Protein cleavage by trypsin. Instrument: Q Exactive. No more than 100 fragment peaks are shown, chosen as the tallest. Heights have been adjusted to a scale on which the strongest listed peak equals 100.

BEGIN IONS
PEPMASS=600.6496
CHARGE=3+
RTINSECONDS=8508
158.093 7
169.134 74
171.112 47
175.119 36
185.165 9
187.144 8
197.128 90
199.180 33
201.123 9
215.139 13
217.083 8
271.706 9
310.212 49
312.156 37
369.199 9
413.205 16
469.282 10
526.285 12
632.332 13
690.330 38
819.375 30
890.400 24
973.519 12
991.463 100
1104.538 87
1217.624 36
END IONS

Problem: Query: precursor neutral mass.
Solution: 1798.927 Da, found by subtracting 1.00728 from the m/z and multiplying the difference by 3.

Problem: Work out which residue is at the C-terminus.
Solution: That is arginine (R).

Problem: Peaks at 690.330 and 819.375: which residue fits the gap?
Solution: For a gap of 129.045, the match is glutamate (E), with residue mass 129.043.

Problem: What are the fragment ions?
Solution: 175.119 (y1); 369.199 (y3); 690.330 (y6); 819.375 (y7); 890.400 (y8); 991.463 (y9); 1104.538 (y10); 1217.624 (y11); 171.112 (b2); 158.093 (y1-NH3); 169.134 (internal PV-CO); 187.144 (internal IT-CO); 197.128 (internal PV); 215.139 (internal IT); 217.083 (internal TD); 310.212 (internal PVI); 312.156 (internal DPV); 413.205 (internal TDPV)

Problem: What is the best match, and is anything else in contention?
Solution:
#1 GITDPVIITAESSFHGR (99%)

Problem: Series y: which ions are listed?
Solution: y1, y3, y6, y7, y8, y9, y10 and y11.

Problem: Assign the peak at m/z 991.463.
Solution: The ion observed at m/z 991.463 is y9. It represents the last 9 residues (TAESSFHGR), charge 1+.

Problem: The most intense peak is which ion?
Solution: The peak at m/z 991.463 comes from y9, that is, the last 9 residues (TAESSFHGR), charge 1+.

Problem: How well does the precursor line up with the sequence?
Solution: Calculated m/z: 600.6477; error: +3.1 ppm.